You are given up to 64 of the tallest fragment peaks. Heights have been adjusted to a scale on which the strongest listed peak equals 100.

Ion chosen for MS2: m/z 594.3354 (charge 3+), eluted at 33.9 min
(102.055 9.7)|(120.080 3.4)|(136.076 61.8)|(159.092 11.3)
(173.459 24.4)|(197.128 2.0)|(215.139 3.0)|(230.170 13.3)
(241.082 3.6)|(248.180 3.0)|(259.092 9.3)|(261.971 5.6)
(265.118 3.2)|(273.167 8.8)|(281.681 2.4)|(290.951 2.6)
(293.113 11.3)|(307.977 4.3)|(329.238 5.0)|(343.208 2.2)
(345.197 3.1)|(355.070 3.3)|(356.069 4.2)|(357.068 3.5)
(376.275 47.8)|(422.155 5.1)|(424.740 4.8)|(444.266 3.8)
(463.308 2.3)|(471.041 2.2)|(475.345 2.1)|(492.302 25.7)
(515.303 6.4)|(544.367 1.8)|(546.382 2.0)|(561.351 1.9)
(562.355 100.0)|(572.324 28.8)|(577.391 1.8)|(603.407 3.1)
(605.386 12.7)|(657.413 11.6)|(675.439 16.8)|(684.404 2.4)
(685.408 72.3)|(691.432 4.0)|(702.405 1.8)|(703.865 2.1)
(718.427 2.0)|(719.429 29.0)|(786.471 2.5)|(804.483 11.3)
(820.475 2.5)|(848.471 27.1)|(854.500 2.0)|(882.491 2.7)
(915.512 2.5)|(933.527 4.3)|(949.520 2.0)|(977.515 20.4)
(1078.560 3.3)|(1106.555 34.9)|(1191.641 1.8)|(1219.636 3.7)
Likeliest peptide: (+229.16)-DVAGLYEEIWK(+229.16), probability 0.99
PTMs: a TMT 6/10/11-plex tag on the N-terminus and a TMT 6/10/11-plex tag on K11
Precursor mass error: +1.7 ppm
Explained intensity: 76%
Bond coverage: 10 of 10
Protein match: MAM domain-containing protein 2 (MAMDC2, Q7Z304)
Protein positions: 267-277
Organism: Homo sapiens
Assigned peaks:
(102.055 9.7) immonium E|(120.080 3.4) none|(136.076 61.8) immonium Y|(159.092 11.3) immonium W
(173.459 24.4) none|(197.128 2.0) none|(215.139 3.0) none|(230.170 13.3) cleaved tag
(241.082 3.6) int. EE-18|(248.180 3.0) none|(259.092 9.3) int. EE|(261.971 5.6) none
(265.118 3.2) int. YE-28|(273.167 8.8) y2-17^2|(281.681 2.4) y2^2|(290.951 2.6) none
(293.113 11.3) int. YE|(307.977 4.3) none|(329.238 5.0) none|(343.208 2.2) none
(345.197 3.1) b1|(355.070 3.3) none|(356.069 4.2) none|(357.068 3.5) none
(376.275 47.8) y1|(422.155 5.1) int. YEE|(424.740 4.8) none|(444.266 3.8) b2
(463.308 2.3) none|(471.041 2.2) none|(475.345 2.1) none|(492.302 25.7) none
(515.303 6.4) b3|(544.367 1.8) none|(546.382 2.0) none|(561.351 1.9) none
(562.355 100.0) y2|(572.324 28.8) b4|(577.391 1.8) none|(603.407 3.1) none
(605.386 12.7) none|(657.413 11.6) a5|(675.439 16.8) y3|(684.404 2.4) none
(685.408 72.3) b5|(691.432 4.0) none|(702.405 1.8) none|(703.865 2.1) none
(718.427 2.0) none|(719.429 29.0) none|(786.471 2.5) y4-18|(804.483 11.3) y4
(820.475 2.5) a6|(848.471 27.1) b6|(854.500 2.0) none|(882.491 2.7) none
(915.512 2.5) y5-18|(933.527 4.3) y5|(949.520 2.0) a7|(977.515 20.4) b7
(1078.560 3.3) a8|(1106.555 34.9) b8|(1191.641 1.8) a9|(1219.636 3.7) b9

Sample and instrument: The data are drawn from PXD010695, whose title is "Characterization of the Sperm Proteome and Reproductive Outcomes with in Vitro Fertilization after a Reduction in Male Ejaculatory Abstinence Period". The sample material stems from Homo sapiens. Sample details: material: sperm from semen; clinical group: normal. Protease used: trypsin. Setup: Orbitrap Fusion, HCD.